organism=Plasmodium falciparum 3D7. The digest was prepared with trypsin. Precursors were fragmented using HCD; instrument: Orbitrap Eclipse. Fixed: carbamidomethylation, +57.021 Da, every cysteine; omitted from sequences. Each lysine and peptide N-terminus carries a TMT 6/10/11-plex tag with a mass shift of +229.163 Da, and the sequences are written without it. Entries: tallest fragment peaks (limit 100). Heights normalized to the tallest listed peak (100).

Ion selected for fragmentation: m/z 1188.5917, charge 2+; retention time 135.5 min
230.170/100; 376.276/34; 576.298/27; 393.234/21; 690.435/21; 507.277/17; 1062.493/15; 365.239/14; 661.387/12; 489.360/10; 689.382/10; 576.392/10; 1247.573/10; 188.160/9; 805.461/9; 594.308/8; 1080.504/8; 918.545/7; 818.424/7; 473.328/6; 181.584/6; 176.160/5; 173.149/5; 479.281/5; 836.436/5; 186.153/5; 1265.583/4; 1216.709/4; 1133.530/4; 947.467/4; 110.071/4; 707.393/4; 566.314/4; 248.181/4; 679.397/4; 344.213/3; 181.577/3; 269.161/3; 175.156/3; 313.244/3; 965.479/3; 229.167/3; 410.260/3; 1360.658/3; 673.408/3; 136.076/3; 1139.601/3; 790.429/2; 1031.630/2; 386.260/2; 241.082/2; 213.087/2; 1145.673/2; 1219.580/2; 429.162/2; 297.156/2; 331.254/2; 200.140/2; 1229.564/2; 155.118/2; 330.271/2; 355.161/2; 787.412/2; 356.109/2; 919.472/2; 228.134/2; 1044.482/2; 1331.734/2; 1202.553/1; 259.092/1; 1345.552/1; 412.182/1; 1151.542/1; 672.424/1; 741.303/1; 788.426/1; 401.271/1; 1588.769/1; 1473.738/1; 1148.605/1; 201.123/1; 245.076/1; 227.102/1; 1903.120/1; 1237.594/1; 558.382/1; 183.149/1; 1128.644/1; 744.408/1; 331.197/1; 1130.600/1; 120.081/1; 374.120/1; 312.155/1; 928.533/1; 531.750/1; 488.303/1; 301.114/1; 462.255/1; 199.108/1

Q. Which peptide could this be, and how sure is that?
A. YNS[Phospho]IEEDANILDNSLK
Confidence in the match: confident, 99%

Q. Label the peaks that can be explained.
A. 376.276 = y1, 489.360 = y2, 576.392 = y3, 690.435 = y4, 805.461 = y5, 918.545 = y6, 1031.630 = y7, 1145.673 = y8, 1216.709 = y9, 1331.734 = y10, 393.234 = b1, 507.277 = b2, 1345.552 = b9, 558.382 = y3-H2O, 672.424 = y4-H2O, 673.408 = y4-NH3, 1128.644 = y8-NH3, 576.298 = b3-H3PO4, 689.382 = b4-H3PO4, 818.424 = b5-H3PO4, 947.467 = b6-H3PO4, 1062.493 = b7-H3PO4, 1133.530 = b8-H3PO4, 1247.573 = b9-H3PO4, 1360.658 = b10-H3PO4, 1473.738 = b11-H3PO4, 1588.769 = b12-H3PO4, 365.239 = a1, 479.281 = a2, 1139.601 = prec-H3PO4(2+), 200.140 = NI-CO internal, 201.123 = SL internal, 228.134 = NI internal, 241.082 = EE-H2O internal, 245.076 = ED internal, 259.092 = EE internal, 301.114 = DAN internal, 356.109 = EED-H2O internal, 374.120 = EED internal, 136.076 = imm Y, 230.170 = whole tag

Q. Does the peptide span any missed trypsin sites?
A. Zero.

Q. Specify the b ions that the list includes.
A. b1, b2 and b9.

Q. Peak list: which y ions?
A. y1, y2, y3, y4, y5, y6, y7, y8, y9 and y10.